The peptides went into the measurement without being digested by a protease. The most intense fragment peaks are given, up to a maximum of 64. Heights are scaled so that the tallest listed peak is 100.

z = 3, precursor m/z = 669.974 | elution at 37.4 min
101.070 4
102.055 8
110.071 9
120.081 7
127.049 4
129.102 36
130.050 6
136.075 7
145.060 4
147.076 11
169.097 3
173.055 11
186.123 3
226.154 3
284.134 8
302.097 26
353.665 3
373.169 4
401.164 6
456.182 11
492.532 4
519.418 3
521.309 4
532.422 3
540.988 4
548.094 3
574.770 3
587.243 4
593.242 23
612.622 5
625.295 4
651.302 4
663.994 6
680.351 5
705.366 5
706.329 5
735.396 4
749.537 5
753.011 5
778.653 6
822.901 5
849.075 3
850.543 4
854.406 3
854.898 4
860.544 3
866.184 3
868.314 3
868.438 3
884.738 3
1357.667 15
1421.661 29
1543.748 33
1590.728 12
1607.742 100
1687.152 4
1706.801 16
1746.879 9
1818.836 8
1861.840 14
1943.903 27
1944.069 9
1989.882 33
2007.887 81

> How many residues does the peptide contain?
It contains 18 residues.

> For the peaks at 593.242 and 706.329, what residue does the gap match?
The gap amounts to 113.087; the matching residue is leucine or isoleucine (L/I) at residue mass 113.084.

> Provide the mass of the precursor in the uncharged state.
2006.900 Da, obtained as 3 × (m/z − 1.00728).

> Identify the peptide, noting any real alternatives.
#1 GDEVWLRM[Oxidation]GNGALHGDHQ - near certain, 99%

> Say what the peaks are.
{"101.070": "imm(Q)", "102.055": "imm(E)", "110.071": "imm(H)", "130.050": "y1-NH3", "145.060": "a2", "147.076": "y1", "173.055": "b2", "284.134": "y2", "302.097": "b3", "353.665": "y6^2", "373.169": "a4", "401.164": "b4", "456.182": "y4", "587.243": "b5", "593.242": "y5", "612.622": "y16^3", "706.329": "y6", "1357.667": "y13-CH4SO", "1421.661": "y13", "1543.748": "y14-CH4SO", "1590.728": "y14-NH3", "1607.742": "y14", "1706.801": "y15", "1818.836": "y16-NH3", "1861.840": "b17"}